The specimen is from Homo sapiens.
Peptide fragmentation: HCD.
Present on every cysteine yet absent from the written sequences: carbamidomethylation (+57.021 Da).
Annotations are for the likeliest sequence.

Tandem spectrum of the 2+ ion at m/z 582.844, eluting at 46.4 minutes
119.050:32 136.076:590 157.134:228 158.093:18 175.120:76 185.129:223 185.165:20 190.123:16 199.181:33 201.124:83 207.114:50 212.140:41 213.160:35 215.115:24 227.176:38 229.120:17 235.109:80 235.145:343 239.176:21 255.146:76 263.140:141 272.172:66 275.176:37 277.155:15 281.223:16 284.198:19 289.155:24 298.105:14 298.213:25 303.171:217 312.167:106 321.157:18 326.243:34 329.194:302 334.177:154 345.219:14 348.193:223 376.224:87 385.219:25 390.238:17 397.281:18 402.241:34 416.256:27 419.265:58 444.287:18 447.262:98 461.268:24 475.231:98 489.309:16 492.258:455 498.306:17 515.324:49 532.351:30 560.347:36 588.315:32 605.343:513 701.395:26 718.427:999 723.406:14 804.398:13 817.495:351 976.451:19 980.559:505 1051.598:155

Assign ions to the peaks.
175.12 [y1 +R]; 272.17 [y2 +P]; 329.19 [y3 +G]; 492.26 [y4 +Y]; 605.34 [y5 +L]; 303.17 [y5++]; 718.43 [y6 +L]; 817.50 [y7 +V]; 980.56 [y8 +Y]; 1051.60 [y9 +A]; 185.13 [b2 +IA]; 348.19 [b3 +Y]; 447.26 [b4 +V]; 560.35 [b5 +L]; 158.09 [y1-NH3]; 255.15 [y2-NH3]; 312.17 [y3-NH3]; 475.23 [y4-NH3]; 588.32 [y5-NH3]; 701.40 [y6-NH3]; 157.13 [a2]; 419.27 [a4]; 532.35 [a5]; 185.17 [int. VL-CO]; 199.18 [int. LL-CO]; 207.11 [int. AY-CO]; 213.16 [int. VL]; 227.18 [int. LL]; 235.11 [int. AY]; 235.15 [int. YV-CO]; 263.14 [int. YV]; 277.16 [int. LY]; 326.24 [int. VLL]; 334.18 [int. AYV]; 376.22 [int. YVL]; 390.24 [int. LLY]; 489.31 [int. YVLL]; 136.08 [Imm-Y]

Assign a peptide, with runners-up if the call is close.
IAYVLLYGPR
Confidence in the match: secure

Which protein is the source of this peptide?
Ubiquitin carboxyl-terminal hydrolase 14 (USP14, P54578), residues 474 to 483.

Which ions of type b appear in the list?
b2, b3, b4 and b5.

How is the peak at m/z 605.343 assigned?
m/z 605.343 corresponds to y5, i.e. the last 5 residues (LYGPR), charge 1+.

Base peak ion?
At m/z 718.427 the ion is y6, which denotes the last 6 residues (LLYGPR), charge 1+.